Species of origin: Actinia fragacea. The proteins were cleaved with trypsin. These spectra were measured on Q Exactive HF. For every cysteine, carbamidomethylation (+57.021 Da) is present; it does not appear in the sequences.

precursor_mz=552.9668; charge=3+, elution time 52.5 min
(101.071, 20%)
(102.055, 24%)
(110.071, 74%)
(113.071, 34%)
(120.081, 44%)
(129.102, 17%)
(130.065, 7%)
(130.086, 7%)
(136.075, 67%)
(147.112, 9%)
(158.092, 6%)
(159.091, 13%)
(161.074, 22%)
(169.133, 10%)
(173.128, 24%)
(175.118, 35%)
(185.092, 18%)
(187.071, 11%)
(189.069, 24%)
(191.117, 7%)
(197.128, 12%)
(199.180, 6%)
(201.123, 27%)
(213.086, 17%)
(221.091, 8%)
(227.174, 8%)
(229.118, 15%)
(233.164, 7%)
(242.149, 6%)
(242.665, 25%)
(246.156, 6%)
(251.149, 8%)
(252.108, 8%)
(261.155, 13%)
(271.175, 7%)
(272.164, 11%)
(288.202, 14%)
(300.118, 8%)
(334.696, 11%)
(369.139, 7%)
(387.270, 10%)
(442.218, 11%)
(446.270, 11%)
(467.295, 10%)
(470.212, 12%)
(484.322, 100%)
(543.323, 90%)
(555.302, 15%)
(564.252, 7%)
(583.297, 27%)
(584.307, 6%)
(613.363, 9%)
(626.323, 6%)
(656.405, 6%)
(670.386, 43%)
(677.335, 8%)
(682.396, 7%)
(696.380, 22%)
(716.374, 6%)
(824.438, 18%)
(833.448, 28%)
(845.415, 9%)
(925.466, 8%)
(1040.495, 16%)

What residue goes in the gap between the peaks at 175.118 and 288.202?
The residue mass of leucine or isoleucine (L/I) is 113.084, which matches the gap of 113.084.

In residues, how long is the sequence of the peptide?
14 residues.

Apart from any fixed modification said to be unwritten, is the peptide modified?
The answer is no.

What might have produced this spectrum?
AFNHLLQYGEPVIR
Estimated probability: 0.99

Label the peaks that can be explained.
175.118 = y1+, 288.202 = y2+, 387.270 = y3+, 484.322 = y4+, 242.665 = y4++, 613.363 = y5+, 670.386 = y6+, 833.448 = y7+, 470.212 = b4+, 583.297 = b5+, 696.380 = b6+, 824.438 = b7+, 158.092 = y1-NH3+, 271.175 = y2-NH3+, 467.295 = y4-NH3+, 191.117 = a2+, 442.218 = a4+, 555.302 = a5+, 169.133 = internal PV-CO, 187.071 = internal GE, 197.128 = internal PV, 199.180 = internal LL-CO, 221.091 = internal YG, 227.174 = internal LL, 242.149 = internal LQ, 251.149 = internal HL, 252.108 = internal NH, 101.071 = Imm-Q, 102.055 = Imm-E, 110.071 = Imm-H, 120.081 = Imm-F, 136.075 = Imm-Y

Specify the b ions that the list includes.
b4, b5, b6 and b7.